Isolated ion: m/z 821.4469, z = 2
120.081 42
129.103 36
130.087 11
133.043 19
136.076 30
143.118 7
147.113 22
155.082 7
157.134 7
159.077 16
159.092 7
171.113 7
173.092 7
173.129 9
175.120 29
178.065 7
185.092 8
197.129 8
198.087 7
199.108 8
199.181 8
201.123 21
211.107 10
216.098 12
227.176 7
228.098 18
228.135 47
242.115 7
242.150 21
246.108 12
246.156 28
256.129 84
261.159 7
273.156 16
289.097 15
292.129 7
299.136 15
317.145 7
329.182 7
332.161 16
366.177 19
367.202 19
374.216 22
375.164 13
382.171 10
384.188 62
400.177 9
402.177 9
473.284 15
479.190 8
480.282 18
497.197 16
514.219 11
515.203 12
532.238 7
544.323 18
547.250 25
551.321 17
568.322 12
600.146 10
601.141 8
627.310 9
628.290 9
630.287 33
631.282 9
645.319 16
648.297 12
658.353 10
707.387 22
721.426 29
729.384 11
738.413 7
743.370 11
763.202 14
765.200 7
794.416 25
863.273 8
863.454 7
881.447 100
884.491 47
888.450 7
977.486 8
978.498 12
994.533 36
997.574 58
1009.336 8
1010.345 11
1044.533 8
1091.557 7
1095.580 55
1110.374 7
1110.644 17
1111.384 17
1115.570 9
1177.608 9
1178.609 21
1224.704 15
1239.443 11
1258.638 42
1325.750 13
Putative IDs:
#1 TGSATNIIYGLALGYK	high, 99%
Formula: C75H120N18O23
Precursor error: +1.1 ppm
Intensity explained: 30%
Taxon: Ectocarpus siliculosus
Fragment matches: y1-H2O = 129.103, y1-NH3 = 130.087, immonium Y = 136.076, y1 = 147.113, b2 = 159.077, internal-GSA-H2O = 198.087, internal-GSA = 216.098, b3-H2O = 228.098, internal-GLA = 242.150, b3 = 246.108, b4-H2O = 299.136, b4 = 317.145, internal-TNI = 329.182, y3 = 367.202, b5-H2O = 400.177, y4 = 480.282, b6-H2O = 514.219, b6-NH3 = 515.203, b6 = 532.238, y5 = 551.321, b7-H2O = 627.310, b7-NH3 = 628.290, b7 = 645.319, y7 = 721.426, y8 = 884.491, b10 = 978.498, y9 = 997.574, y10 = 1110.644, y11 = 1224.704, y12 = 1325.750

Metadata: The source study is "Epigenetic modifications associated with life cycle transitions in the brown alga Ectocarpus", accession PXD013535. The material is from Ectocarpus siliculosus. Experimental condition: strain: Ec32; material: histones from isolated nuclei; extract: acid-extracted histones, SDS-PAGE gel band, protease digest. Digestion: trypsin. Data were collected with HCD fragmentation on Q Exactive HF-X.